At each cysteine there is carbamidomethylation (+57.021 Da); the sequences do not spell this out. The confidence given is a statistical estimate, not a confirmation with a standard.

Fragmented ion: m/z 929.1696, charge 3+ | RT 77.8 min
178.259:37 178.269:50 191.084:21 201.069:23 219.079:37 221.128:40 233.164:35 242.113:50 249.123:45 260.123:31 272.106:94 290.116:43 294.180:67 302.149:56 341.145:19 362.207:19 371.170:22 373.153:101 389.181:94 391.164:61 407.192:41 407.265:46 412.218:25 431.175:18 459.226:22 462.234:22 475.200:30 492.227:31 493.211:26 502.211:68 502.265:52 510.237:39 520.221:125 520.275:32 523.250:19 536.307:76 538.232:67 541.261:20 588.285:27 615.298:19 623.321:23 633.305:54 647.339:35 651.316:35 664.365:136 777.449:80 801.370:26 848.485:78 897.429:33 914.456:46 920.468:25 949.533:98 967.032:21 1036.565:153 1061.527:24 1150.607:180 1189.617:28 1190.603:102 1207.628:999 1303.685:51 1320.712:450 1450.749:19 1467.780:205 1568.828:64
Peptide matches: {"[-17.0265]-QTAGVTLQAIAAQNAAVQAVNAHSNILK": "60%"}
Measured neutral mass: 2784.487 Da
Marked peaks:
178.259 37 unassigned
178.269 50 unassigned
191.084 21 unassigned
201.069 23 unassigned
219.079 37 unassigned
221.128 40 unassigned
233.164 35 unassigned
242.113 50 unassigned
249.123 45 unassigned
260.123 31 unassigned
272.106 94 unassigned
290.116 43 unassigned
294.180 67 unassigned
302.149 56 unassigned
341.145 19 b4
362.207 19 unassigned
371.170 22 unassigned
373.153 101 unassigned
389.181 94 unassigned
391.164 61 unassigned
407.192 41 unassigned
407.265 46 unassigned
412.218 25 unassigned
431.175 18 unassigned
459.226 22 unassigned
462.234 22 unassigned
475.200 30 unassigned
492.227 31 unassigned
493.211 26 unassigned
502.211 68 unassigned
502.265 52 unassigned
510.237 39 unassigned
520.221 125 unassigned
520.275 32 unassigned
523.250 19 b6-H2O
536.307 76 unassigned
538.232 67 unassigned
541.261 20 b6
588.285 27 unassigned
615.298 19 unassigned
623.321 23 unassigned
633.305 54 unassigned
647.339 35 unassigned
651.316 35 unassigned
664.365 136 unassigned
777.449 80 unassigned
801.370 26 unassigned
848.485 78 unassigned
897.429 33 unassigned
914.456 46 unassigned
920.468 25 unassigned
949.533 98 unassigned
967.032 21 y19 2+
1036.565 153 unassigned
1061.527 24 unassigned
1150.607 180 unassigned
1189.617 28 unassigned
1190.603 102 unassigned
1207.628 999 unassigned
1303.685 51 unassigned
1320.712 450 unassigned
1450.749 19 unassigned
1467.780 205 unassigned
1568.828 64 unassigned

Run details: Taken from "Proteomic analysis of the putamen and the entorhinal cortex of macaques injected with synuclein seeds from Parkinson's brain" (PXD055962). Sample details: organism: Papio (baboon). Digestion enzyme: trypsin. Tandem mass spectra were obtained on Orbitrap Fusion Lumos by means of HCD fragmentation.